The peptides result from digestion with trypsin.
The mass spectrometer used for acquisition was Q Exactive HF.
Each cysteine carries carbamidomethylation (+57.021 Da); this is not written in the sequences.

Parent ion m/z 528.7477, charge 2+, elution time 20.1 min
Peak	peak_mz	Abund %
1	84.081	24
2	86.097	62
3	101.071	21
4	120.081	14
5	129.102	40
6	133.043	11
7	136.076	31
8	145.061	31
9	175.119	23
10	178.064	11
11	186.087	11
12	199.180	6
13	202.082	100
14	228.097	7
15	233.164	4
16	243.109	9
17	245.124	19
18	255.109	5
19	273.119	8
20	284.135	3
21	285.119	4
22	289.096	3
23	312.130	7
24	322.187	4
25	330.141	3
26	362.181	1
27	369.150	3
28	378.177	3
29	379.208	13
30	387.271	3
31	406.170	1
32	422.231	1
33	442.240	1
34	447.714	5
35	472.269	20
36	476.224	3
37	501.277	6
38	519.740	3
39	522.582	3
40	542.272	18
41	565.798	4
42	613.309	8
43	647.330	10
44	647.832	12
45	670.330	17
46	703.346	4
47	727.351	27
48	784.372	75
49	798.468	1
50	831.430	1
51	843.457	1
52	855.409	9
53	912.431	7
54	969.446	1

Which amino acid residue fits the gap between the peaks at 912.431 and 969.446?
The step is 57.015; glycine (G) has residue mass 57.021 and matches it.

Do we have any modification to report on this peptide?
No modification to report.

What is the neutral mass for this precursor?
By the relation M = (m/z − 1.00728) × 2, M is 1055.481 Da.

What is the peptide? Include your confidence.
SGGAGGGAYGFR [near certain]

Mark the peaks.
120.081: Imm-F; 136.076: Imm-Y; 145.061: b2+; 175.119: y1+; 186.087: GGA internal; 202.082: b3+; 243.109: GGAG internal; 245.124: a4+; 255.109: b4-H2O+; 273.119: b4+; 312.130: b5-H2O+; 322.187: y2+; 330.141: b5+; 362.181: y3-NH3+; 369.150: b6-H2O+; 379.208: y3+; 519.740: precursor-H2O++; 542.272: y4+; 613.309: y5+; 670.330: y6+; 727.351: y7+; 784.372: y8+; 855.409: y9+; 912.431: y10+; 969.446: y11+